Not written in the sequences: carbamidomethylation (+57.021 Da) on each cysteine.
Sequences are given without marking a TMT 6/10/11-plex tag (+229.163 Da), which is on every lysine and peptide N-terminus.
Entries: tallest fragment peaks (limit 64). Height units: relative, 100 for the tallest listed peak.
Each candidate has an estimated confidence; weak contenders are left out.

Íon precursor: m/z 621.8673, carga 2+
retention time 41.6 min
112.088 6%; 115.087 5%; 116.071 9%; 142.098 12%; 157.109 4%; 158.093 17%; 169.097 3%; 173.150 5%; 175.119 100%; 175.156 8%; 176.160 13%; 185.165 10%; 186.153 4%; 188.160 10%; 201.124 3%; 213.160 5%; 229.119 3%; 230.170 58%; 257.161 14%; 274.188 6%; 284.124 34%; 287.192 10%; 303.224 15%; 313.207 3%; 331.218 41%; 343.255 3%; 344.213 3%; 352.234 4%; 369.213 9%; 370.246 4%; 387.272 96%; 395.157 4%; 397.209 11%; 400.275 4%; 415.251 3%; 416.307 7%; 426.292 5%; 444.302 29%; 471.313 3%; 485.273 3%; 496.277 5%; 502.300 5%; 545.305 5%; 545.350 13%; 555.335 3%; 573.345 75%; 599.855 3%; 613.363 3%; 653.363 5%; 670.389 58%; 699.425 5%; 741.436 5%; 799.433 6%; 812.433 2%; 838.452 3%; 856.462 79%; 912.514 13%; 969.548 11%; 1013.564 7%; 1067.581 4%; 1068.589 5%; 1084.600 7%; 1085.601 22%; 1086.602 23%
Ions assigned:
- y(1) +R, 175.119
- y(2) +V, 274.188
- y(3) +I, 387.272
- y(4) +D, 502.300
- y(7) +EPA, 799.433
- y(8) +L, 912.514
- b(1) +T, 331.218
- b(2) +L, 444.302
- b(3) +E, 573.345
- b(5) +PA, 741.436
- b(6) +D, 856.462
- b(7) +I, 969.548
- y(1)-H2O, 157.109
- y(1)-NH3, 158.093
- y(2)-NH3, 257.161
- y(3)-NH3, 370.246
- y(4)-NH3, 485.273
- y(6)-NH3, 653.363
- b(2)-H2O, 426.292
- b(3)-H2O, 555.335
- b(6)-H2O, 838.452
- a(1), 303.224
- a(2), 416.307
- a(3), 545.350
- int(PA), 169.097
- int(IV-CO), 185.165
- int(DI-CO), 201.124
- int(IV), 213.160
- int(DI), 229.119
- int(PAD), 284.124
- int(PADI), 397.209
- int(PADIV), 496.277
- Imm-R-NH3, 112.088
- tag ion, 230.170
Assignment: TLEPADIVR - confident, 99%
Mods: only the fixed ones
Elemental formula: C52[13C]4H96N13[15N]O17
Theoretical neutral mass: 1241.7182 Da
Mass error: +1.5 ppm
Share of listed intensity explained: 73%
Organism: Mus musculus
Residues the ladder does not order: P4-A5

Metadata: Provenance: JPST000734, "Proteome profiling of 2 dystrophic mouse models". Sample source (organism): Mus musculus. Proteolysis: trypsin. Fragmentation was carried out by HCD, with Q Exactive as the instrument.